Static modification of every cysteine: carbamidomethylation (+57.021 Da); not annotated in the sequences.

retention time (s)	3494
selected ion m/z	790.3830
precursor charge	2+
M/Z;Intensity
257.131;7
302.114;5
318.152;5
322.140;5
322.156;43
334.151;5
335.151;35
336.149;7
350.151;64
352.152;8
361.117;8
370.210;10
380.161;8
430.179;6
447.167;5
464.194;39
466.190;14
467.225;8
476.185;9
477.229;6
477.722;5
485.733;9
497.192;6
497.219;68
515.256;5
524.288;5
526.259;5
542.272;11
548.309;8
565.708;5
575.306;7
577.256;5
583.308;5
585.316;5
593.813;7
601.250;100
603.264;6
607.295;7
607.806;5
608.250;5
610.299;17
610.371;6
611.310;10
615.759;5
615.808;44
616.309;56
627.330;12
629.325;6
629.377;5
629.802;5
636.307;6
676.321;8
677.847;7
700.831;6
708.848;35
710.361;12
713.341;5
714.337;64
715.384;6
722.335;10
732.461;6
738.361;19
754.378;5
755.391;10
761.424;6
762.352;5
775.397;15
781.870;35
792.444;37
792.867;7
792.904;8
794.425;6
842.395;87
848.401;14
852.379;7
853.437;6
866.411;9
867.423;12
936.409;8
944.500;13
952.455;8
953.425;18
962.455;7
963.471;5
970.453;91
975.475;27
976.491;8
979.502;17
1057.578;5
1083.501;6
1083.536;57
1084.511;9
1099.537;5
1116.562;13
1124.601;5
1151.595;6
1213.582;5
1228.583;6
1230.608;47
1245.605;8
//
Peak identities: 322.156 (a2); 335.151 (y2); 350.151 (b2); 370.210 (internal LQQ); 447.167 (y3-NH3); 464.194 (y3); 485.733 (y7(2+)); 497.219 (b3); 542.272 (y8(2+)); 601.250 (y4); 607.295 (y9-NH3(2+)); 610.299 (b4); 615.808 (y9(2+)); 616.309 (y9(2+) isotope); 708.848 (y10(2+)); 714.337 (y5); 738.361 (b5); 781.870 (prec-NH3(2+)); 842.395 (y6); 848.401 (b6-H2O); 866.411 (b6); 953.425 (y7-NH3); 970.453 (y7); 979.502 (b7); 1083.536 (y8); 1099.537 (b8-NH3); 1116.562 (b8); 1213.582 (y9-NH3); 1228.583 (b9-NH3); 1230.608 (y9); 1245.605 (b9)
Best candidate: YWFLQQLHECR 0.99
Mods: only the fixed ones; Chemical formula: C73H102N20O18S; Mass error: +7.1 ppm; Backbone bonds with an ion: 9 of 10; Measured neutral mass: 1578.751 Da; Residues whose order the peaks leave open: C10-R11

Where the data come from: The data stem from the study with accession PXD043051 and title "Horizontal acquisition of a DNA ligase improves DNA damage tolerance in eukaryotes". The sample material stems from Adineta vaga. Sample conditions: material: whole animal soluble protein extract. The proteins underwent trypsin digestion. The instrument used was timsTOF Pro.